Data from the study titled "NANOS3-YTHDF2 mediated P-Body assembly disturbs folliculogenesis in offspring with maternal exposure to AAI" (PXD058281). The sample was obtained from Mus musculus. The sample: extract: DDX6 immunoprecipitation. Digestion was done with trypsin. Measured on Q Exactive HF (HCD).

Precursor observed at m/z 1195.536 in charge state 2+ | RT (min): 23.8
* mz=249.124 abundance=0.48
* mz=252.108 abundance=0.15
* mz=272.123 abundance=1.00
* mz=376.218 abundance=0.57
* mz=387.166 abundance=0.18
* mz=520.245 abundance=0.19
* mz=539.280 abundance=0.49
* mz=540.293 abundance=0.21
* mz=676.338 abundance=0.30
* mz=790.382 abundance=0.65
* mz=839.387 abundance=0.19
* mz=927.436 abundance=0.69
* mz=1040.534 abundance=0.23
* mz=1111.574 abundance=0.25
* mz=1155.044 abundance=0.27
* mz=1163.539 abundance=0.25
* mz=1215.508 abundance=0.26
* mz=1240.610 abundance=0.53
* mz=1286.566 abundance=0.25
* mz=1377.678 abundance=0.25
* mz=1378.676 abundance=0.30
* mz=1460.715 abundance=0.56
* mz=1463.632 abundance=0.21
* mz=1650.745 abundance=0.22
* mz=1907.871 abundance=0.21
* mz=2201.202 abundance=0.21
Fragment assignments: 249.124 int FT; 252.108 int HN; 272.123 b3; 376.218 y3; 520.245 b5; 539.280 y4; 676.338 y5; 790.382 y6; 927.436 y7; 1040.534 y8; 1111.574 y9; 1163.539 prec-CH4SO++; 1215.508 b11-CH4SO; 1240.610 y10; 1377.678 y11; 1378.676 y11 isotope; 1463.632 b13; 1907.871 y16-CH4SO
Proposed sequence: GDVFTC[Carbamidomethyl]SVM[Oxidation]HEALHNHYTQK (confidence 99%)
PTMs: carbamidomethylation on C6 and oxidation on M9
Formula: C102H152N30O33S2
Cleavages seen: 11 of 19
Measured neutral mass: 2389.057 Da
Order not shown by the fragments: G1-V3, F4-T5, C6-M9, T18-K20